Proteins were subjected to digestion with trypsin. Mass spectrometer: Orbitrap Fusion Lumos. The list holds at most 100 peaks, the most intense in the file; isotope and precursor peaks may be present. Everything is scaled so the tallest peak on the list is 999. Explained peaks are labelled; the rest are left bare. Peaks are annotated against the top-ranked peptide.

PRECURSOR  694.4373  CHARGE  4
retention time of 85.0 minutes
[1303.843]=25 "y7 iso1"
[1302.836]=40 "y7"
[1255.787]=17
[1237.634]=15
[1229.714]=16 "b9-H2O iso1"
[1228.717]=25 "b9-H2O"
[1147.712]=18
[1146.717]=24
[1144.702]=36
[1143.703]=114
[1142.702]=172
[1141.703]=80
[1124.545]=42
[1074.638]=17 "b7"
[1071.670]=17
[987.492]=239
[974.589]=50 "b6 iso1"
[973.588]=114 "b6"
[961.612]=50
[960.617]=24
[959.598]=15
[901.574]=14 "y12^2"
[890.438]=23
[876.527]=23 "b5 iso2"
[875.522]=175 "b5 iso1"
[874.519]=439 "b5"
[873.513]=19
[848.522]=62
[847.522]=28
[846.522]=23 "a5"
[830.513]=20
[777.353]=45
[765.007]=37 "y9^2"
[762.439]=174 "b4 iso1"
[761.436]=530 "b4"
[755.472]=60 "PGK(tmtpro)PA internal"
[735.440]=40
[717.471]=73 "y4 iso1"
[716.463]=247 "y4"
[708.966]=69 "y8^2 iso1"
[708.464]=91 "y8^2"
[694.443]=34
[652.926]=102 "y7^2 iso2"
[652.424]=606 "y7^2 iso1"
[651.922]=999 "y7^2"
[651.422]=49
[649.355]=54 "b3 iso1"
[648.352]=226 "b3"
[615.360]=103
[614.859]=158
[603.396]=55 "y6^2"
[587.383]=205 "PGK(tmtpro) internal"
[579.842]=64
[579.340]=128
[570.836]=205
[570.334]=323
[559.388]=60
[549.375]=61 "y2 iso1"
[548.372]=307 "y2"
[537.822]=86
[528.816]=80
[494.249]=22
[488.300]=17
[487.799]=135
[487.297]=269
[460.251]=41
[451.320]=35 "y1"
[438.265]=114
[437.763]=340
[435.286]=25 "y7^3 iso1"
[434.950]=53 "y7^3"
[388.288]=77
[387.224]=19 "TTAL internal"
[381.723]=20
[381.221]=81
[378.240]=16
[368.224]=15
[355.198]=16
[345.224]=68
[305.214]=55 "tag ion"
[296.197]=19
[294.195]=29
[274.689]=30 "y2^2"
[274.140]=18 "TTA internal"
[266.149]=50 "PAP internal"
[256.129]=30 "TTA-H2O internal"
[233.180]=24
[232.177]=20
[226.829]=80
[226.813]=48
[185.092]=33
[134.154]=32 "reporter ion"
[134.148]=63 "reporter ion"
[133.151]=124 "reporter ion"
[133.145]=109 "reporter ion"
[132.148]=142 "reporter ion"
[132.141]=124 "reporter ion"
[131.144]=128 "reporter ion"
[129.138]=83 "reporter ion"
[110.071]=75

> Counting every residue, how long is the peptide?
It has 18 residues.

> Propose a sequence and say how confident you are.
(tmtpro)-EVDIIVTTALIPGK(tmtpro)PAPK(tmtpro), probability 99%

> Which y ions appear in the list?
y1, y2, y4, y6, y7, y8, y9 and y12.

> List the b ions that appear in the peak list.
b3, b4, b5, b6 and b7.